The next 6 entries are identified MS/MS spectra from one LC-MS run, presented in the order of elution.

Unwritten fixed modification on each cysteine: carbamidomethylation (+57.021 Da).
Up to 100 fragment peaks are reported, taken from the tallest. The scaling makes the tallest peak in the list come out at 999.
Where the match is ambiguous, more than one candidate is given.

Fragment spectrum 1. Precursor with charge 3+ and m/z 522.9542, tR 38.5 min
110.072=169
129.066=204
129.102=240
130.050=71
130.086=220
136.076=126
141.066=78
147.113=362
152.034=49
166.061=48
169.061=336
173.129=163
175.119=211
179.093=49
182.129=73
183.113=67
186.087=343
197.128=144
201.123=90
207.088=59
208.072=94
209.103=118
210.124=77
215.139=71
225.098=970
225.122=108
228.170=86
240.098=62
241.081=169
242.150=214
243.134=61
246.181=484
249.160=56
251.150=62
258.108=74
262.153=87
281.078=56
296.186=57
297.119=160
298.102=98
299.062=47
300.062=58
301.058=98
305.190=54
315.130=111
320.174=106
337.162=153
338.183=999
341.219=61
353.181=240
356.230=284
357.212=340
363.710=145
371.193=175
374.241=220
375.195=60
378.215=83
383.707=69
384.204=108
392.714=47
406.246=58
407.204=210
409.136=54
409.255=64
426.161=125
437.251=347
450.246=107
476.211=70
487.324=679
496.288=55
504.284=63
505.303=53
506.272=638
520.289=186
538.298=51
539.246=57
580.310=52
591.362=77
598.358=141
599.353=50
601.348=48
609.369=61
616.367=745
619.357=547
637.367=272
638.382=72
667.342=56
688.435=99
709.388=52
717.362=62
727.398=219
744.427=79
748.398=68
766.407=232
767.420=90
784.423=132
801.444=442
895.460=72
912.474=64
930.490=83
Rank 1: SHIVSLEGQEIQVK (99%)
Ion assignments: 338.183: b3, 225.098: b2, 616.367: y5, 487.324: y4, 506.272: b5-H2O, 619.357: b6-H2O, 246.181: y2, 801.444: y7, 147.113: y1, 437.251: b4, 186.087: int. GQ, 357.212: y3-NH3, 356.230: y3-H2O, 637.367: b6, 129.102: y1-H2O, 353.181: int. QEI-H2O, 766.407: b7, 130.086: y1-NH3, 374.241: y3, 727.398: y6-NH3, 242.150: int. IQ, 371.193: int. QEI, 110.072: imm(H), 173.129: int. SL-CO, 297.119: int. EGQ-H2O, 363.710: y6-H2O++, 598.358: y5-H2O, 784.423: y7-NH3, 315.130: int. EGQ, 225.122: int. LE-H2O, 320.174: b3-H2O, 201.123: int. SL, 228.170: y2-H2O, 930.490: y8, 744.427: y6, 210.124: b4-H2O++, 258.108: int. QE, 215.139: int. LE-CO, 383.707: b7++, 748.398: b7-H2O, 183.113: int. SL-H2O, 912.474: y8-H2O, 409.255: a4, 251.150: int. HI, 240.098: int. QE-H2O, 609.369: a6, 243.134: int. LE, 341.219: int. IQV, 207.088: b2-H2O, 392.714: y7-NH3++

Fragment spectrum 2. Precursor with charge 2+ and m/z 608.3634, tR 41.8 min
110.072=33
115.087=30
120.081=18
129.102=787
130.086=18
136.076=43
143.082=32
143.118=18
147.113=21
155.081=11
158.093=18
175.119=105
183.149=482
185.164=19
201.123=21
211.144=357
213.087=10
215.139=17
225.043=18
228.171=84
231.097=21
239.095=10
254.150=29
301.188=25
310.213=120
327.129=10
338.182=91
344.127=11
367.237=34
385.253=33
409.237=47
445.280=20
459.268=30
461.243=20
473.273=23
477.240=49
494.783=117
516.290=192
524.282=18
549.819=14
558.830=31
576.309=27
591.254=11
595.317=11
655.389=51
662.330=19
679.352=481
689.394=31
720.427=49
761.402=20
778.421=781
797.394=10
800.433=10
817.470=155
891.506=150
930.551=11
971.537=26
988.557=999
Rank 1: VKPIVYGNVAR (99%)
Ion assignments: 988.557: y9, 778.421: y7, 679.352: y6, 211.144: b2-NH3, 516.290: y5, 891.506: y8, 310.213: int. PIV, 494.783: y9++, 175.119: y1, 228.171: b2, 136.076: imm(Y), 558.830: y10++, 459.268: y4, 971.537: y9-NH3, 473.273: int. PIVY, 761.402: y7-NH3, 662.330: y6-NH3, 158.093: y1-NH3

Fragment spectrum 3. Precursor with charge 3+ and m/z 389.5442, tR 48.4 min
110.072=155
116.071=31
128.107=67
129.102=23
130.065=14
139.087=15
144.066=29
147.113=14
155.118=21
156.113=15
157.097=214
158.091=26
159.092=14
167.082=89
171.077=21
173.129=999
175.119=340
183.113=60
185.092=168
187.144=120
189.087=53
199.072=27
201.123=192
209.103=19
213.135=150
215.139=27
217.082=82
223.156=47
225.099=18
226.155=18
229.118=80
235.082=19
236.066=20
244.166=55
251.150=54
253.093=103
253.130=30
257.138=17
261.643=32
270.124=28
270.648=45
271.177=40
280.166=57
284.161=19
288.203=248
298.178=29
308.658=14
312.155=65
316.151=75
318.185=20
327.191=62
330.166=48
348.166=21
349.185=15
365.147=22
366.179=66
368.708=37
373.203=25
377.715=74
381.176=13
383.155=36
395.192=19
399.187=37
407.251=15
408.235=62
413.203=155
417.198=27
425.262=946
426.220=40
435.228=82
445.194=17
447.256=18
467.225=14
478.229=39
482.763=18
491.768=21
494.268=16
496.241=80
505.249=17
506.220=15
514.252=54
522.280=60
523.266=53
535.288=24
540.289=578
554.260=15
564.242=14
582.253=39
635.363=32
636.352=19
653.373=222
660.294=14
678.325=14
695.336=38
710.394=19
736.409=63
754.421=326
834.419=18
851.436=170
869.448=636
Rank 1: PSIDTLDHIR (99%)
Ion assignments: 173.129: int. SI-CO, 425.262: y3, 869.448: y7, 540.289: y4, 175.119: y1, 754.421: y6, 288.203: y2, 653.373: y5, 157.097: a2, 201.123: int. SI, 851.436: y7-H2O, 185.092: b2, 110.072: imm(H), 413.203: b4, 213.135: y3++, 187.144: int. TL-CO, 253.093: int. DH, 167.082: b2-H2O, 435.228: y7++, 217.082: int. DT, 496.241: b5-H2O, 229.118: int. ID, 316.151: int. SID, 377.715: y6++, 366.179: int. LDH, 312.155: int. IDT-H2O, 736.409: y6-H2O, 408.235: y3-NH3, 327.191: y5++, 183.113: int. SI-H2O, 522.280: y4-H2O, 280.166: b3-H2O, 251.150: int. HI, 514.252: b5, 523.266: y4-NH3, 189.087: int. DT-CO, 330.166: int. IDT, 223.156: int. HI-CO, 270.648: y4++, 271.177: y2-NH3, 426.220: y7-H2O++, 368.708: y6-H2O++, 261.643: y4-H2O++, 635.363: y5-H2O, 298.178: b3, 215.139: int. TL, 417.198: int. SIDT, 199.072: int. DT-H2O, 158.091: y1-NH3, 535.288: y9++, 491.768: y8++, 318.185: y5-H2O++, 395.192: b4-H2O, 636.352: y5-NH3, 225.099: int. DH-CO, 482.763: y8-H2O++, 445.194: int. DTLD, 407.251: y3-H2O, 467.225: int. TLDH

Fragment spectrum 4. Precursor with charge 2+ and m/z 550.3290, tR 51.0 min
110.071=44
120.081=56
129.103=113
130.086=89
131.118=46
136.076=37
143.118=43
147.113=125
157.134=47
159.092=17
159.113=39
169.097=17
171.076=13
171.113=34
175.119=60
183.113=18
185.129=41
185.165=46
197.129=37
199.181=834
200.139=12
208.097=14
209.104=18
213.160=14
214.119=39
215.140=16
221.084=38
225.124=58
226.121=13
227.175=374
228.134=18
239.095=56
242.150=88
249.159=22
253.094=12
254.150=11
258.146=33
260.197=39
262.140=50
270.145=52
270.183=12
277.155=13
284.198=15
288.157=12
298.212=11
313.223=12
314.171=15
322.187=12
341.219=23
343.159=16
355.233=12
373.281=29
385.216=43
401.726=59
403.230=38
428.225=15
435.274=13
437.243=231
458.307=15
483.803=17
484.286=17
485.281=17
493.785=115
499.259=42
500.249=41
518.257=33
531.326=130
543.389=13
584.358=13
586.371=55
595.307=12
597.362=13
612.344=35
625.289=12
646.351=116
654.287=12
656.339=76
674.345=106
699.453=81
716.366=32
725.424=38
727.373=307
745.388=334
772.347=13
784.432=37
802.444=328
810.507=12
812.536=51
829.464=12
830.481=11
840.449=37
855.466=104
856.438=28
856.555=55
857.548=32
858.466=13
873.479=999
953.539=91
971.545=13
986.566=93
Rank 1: LLAGVDRLDK (99%)
Ion assignments: 873.479: y8, 199.181: a2, 227.175: b2, 802.444: y7, 437.243: y8++, 531.326: y4, 147.113: y1, 646.351: y5, 493.785: y9++, 129.103: y1-H2O, 855.466: y8-H2O, 986.566: y9, 953.539: b9, 130.086: y1-NH3, 242.150: int. LAG, 401.726: y7++, 262.140: y2, 157.134: int. LA-CO, 385.216: int. DRL, 185.129: int. LA, 500.249: int. DRLD, 725.424: b7, 784.432: y7-H2O, 341.219: int. LAGV, 228.134: int. AGV, 484.286: int. VDRL, 343.159: int. AGVD, 428.225: int. GVDR, 355.233: b4, 298.212: b3

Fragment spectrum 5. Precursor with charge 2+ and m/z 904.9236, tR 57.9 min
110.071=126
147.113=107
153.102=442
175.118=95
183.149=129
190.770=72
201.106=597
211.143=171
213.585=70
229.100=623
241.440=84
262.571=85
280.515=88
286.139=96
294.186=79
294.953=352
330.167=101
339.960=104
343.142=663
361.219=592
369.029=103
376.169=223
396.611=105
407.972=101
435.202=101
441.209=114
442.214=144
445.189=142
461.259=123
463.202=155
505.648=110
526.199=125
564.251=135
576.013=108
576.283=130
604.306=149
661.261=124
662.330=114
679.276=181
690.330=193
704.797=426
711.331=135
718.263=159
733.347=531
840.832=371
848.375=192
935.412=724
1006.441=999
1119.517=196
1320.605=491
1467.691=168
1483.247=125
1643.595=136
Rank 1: IPMFSNLASDEQDSVR (99%)
Ion assignments: 1006.441: y9, 935.412: y8, 361.219: y3, 733.347: y6, 1320.605: y12, 376.169: int. PMF, 1119.517: y10, 690.330: b6, 848.375: y7, 211.143: b2, 1467.691: y13, 463.202: int. PMFS, 604.306: y5, 576.283: b5, 183.149: a2, 662.330: a6, 175.118: y1

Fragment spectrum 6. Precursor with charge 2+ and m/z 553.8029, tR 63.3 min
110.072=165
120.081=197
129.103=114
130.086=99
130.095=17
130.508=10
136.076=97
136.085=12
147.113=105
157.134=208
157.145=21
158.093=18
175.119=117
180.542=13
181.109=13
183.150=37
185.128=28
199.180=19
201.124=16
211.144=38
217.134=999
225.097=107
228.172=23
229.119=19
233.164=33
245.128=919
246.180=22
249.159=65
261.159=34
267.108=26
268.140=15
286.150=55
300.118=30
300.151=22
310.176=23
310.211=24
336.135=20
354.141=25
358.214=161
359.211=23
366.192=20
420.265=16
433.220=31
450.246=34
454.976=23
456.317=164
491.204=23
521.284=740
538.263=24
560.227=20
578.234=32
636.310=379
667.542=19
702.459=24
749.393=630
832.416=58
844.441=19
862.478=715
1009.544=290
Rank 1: PFILDAFQR (99%)
Ion assignments: 217.134: a2, 245.128: b2, 521.284: y4, 862.478: y7, 749.393: y6, 636.310: y5, 1009.544: y8, 120.081: imm(F), 358.214: b3, 175.119: y1, 286.150: y2-NH3, 261.159: int. FI, 450.246: y3, 233.164: int. FI-CO, 433.220: y3-NH3, 366.192: y6-H2O++, 229.119: int. LD, 158.093: y1-NH3, 201.124: int. LD-CO

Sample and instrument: The sample was prepared from Homo sapiens. Spectra were acquired by HCD fragmentation.